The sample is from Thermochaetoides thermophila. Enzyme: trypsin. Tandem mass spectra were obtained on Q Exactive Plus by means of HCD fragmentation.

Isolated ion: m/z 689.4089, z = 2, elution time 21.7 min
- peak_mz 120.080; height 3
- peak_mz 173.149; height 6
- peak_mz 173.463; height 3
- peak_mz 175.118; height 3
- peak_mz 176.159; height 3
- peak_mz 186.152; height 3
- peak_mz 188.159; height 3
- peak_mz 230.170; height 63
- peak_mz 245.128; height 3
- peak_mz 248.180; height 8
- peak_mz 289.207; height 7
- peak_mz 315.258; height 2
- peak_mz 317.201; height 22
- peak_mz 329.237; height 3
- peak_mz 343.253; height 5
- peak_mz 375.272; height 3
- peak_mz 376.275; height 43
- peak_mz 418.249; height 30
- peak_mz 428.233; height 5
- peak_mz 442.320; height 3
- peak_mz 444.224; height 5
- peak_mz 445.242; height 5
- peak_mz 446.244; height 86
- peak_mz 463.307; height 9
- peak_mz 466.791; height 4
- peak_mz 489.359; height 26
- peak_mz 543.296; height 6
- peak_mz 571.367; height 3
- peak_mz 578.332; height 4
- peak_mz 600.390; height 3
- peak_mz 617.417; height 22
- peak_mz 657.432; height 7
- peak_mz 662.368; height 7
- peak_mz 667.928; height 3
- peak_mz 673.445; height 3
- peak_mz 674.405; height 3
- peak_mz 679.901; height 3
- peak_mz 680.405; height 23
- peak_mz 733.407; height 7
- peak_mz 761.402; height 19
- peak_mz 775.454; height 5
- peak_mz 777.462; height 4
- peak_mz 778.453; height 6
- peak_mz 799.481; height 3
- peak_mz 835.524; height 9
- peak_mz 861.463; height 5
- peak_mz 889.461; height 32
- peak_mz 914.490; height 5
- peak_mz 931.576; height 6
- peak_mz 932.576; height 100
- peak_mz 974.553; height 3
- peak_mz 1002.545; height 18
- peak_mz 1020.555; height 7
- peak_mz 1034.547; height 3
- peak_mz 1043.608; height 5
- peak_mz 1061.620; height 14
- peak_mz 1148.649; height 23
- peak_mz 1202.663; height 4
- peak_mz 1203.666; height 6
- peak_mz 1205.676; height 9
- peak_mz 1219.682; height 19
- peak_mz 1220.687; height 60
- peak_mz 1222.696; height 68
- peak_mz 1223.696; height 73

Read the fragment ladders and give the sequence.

Precursor (2+) at m/z 689.4089: neutral mass 1376.803 Da.

The y-ion series, read from the C-terminus, with a start of 19.018 (water plus a proton):
y1 376.275: +357.257 = K(+229.16)
y2 489.359: +113.084 = L/I
y3 617.417: +128.058 = Q
y5 835.524: +218.107 = a gap that fits A + F (order open)
y6 932.576: +97.052 = P
y7 1061.620: +129.044 = E
From the end of the y ladder to the whole peptide (MH+): 316.19 = S with the terminal +229.16

We read the b series from the N-terminus, starting from a proton (1.007):
b1 317.201: +316.194 = S with the terminal +229.16
b2 446.244: +129.043 = E
b3 543.296: +97.052 = P
b5 761.402: +218.106 = a gap that fits A + F (order open)
b6 889.461: +128.059 = Q
b7 1002.545: +113.084 = L/I
What remains between the final b ion and the whole peptide (MH+, less water)? 357.25 = K(+229.16)

The steps fix (tmt)-SEP[218.106 Da]QLK(tmt), where a mass stands for residues that they leave open. I and L are not distinguished.

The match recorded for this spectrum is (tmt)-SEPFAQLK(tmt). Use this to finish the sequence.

The gap of 218.106 is FA, calculated 218.106.
The whole peptide comes to 1376.807 Da, against 1376.803 measured.

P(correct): 0.99
Peak annotations:
  376.275 y1
  489.359 y2
  617.417 y3
  835.524 y5
  932.576 y6
  466.791 y6++
  1061.620 y7
  317.201 b1
  446.244 b2
  543.296 b3
  761.402 b5
  889.461 b6
  1002.545 b7
  600.390 y3-NH3
  1043.608 y7-H2O
  428.233 b2-H2O
  289.207 a1
  418.249 a2
  733.407 a5
  861.463 a6
  974.553 a7
  680.405 p-H2O++
  245.128 PF internal
  444.224 PFAQ internal
  120.080 imm(F)
  230.170 tag ion